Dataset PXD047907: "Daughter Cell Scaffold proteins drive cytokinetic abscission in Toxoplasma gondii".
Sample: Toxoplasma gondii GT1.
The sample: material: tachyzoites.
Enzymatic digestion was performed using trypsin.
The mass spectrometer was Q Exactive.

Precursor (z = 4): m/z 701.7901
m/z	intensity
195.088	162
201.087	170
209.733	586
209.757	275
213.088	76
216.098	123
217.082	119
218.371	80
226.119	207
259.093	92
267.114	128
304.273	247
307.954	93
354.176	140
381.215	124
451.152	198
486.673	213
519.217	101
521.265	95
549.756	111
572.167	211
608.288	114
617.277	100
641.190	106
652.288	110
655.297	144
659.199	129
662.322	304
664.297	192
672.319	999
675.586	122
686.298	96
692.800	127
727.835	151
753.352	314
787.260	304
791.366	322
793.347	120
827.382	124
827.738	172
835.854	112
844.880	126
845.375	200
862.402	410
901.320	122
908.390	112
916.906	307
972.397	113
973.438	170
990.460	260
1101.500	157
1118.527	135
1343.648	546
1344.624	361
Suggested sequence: GHGC(+57.02)C(+57.02)SQNAGSSEEPQQQAEGSHYAK (confidence 99%)
Modifications: carbamidomethylation on C4 and carbamidomethylation on C5 | Theoretical neutral mass: 2803.1311 Da | Precursor mass error: +0.1 ppm | Bond coverage: 14 of 25 | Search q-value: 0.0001 | Source protein: Transmembrane protein (TGGT1_258820, S7W7M5) | Organism: Toxoplasma gondii | Order not fixed by the main ion series: G1-H2, G3-C5, G10-S11, S12-E14, P15-Q16, G21-H23, Y24-K26
Marked peaks:
195.088 → b2
201.087 → internal AE
216.098 → internal SQ
217.082 → internal SE
226.119 → internal PQ
259.093 → internal EE
354.176 → internal PQQ
381.215 → y3
451.152 → b8 2+
486.673 → b9 2+
572.167 → b5
641.190 → b6-H2O
659.199 → b6
662.322 → y6
672.319 → y12 2+
727.835 → y13-H2O 2+
787.260 → b7
791.366 → y7
844.880 → y15 2+
845.375 → y8-NH3
862.402 → y8
901.320 → b8
908.390 → y17-NH3 2+
916.906 → y17 2+
973.438 → y9-NH3
990.460 → y9
1101.500 → y10-NH3
1118.527 → y10
1343.648 → y12